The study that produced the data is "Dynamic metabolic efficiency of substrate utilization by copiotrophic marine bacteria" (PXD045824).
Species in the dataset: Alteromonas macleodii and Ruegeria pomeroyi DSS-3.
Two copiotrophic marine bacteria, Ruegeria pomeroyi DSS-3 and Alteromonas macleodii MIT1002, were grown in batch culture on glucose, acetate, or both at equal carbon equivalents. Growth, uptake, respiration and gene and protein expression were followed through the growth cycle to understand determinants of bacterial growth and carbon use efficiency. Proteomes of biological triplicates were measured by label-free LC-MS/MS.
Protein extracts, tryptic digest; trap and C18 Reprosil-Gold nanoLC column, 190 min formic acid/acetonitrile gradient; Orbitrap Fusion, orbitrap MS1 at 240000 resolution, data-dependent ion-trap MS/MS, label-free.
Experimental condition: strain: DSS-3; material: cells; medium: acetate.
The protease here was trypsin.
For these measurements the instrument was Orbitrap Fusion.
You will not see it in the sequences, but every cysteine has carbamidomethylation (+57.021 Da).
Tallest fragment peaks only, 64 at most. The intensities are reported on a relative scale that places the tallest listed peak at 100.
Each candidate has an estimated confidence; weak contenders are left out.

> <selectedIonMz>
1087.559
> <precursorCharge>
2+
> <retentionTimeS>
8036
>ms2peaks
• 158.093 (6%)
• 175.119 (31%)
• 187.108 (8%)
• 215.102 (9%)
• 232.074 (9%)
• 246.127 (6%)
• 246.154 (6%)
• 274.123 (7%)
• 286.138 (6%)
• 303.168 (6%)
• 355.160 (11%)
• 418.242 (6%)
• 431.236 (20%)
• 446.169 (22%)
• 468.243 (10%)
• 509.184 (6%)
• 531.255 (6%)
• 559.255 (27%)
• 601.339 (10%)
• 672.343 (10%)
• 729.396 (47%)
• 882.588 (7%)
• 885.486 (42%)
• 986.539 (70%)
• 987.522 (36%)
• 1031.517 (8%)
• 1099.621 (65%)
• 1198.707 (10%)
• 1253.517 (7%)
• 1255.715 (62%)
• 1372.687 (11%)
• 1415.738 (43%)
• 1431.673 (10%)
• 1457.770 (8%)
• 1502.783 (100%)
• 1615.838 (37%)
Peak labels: [(158.093, "y1-NH3"), (175.119, "y1"), (187.108, "a2"), (215.102, "b2"), (232.074, "int AC"), (246.127, "int CL-CO"), (246.154, "y2"), (274.123, "int CL"), (286.138, "b3"), (431.236, "y4"), (446.169, "b4"), (531.255, "a5"), (559.255, "b5"), (601.339, "y6"), (672.343, "b6"), (729.396, "y8"), (885.486, "y10"), (986.539, "y11"), (1099.621, "y12"), (1198.707, "y13"), (1255.715, "y14"), (1415.738, "y15"), (1502.783, "y16"), (1615.838, "y17")]
Best candidate: DVACLLSCGVITGVGAAVNAAR (almost certain)
Modified residues: only the fixed ones
Chemical formula: C90H156N28O30S2
Intensity explained: 84%
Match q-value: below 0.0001
Species: Ruegeria pomeroyi
Stretches of unproven order: D1-V2, G13-V14, G15-A16, A17-V18, N19-A20